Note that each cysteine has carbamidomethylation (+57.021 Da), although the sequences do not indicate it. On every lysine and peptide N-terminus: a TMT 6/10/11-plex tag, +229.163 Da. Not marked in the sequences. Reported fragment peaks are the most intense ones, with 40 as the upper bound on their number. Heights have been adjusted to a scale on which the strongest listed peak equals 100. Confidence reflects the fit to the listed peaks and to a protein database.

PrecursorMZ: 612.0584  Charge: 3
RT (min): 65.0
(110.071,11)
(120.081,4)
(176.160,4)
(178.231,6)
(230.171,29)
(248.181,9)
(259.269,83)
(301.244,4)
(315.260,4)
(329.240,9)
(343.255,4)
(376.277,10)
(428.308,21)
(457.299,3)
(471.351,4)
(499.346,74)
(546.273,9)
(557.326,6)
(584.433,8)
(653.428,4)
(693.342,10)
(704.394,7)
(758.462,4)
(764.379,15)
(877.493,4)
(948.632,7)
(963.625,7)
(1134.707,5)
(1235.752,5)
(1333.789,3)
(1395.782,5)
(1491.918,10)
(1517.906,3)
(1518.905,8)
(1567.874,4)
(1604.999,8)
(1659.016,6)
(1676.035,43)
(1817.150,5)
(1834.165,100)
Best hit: INLTSITEKK 90%
PTMs: only the fixed ones
Calculated mass: 1833.1544 Da
Error: -0.6 ppm
Share of listed intensity explained: 30%
Protein match: Ribosomal RNA small subunit methyltransferase G (rsmG, P25813)
Assigned peaks:
m/z 230.171: intact tag
m/z 315.260: a1
m/z 343.255: b1
m/z 376.277: y1
m/z 457.299: b2
m/z 758.462: b5
m/z 963.625: y4
m/z 1491.918: y9
m/z 1834.165: prec

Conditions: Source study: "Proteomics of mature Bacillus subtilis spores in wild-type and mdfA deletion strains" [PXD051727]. The sample is from Bacillus subtilis PY79. Conditions of this sample: strain: PY79; material: mature spores; extract: high pH reversed-phase peptide fraction; fraction: 7. The proteins underwent trypsin digestion. Instrument: Orbitrap Fusion.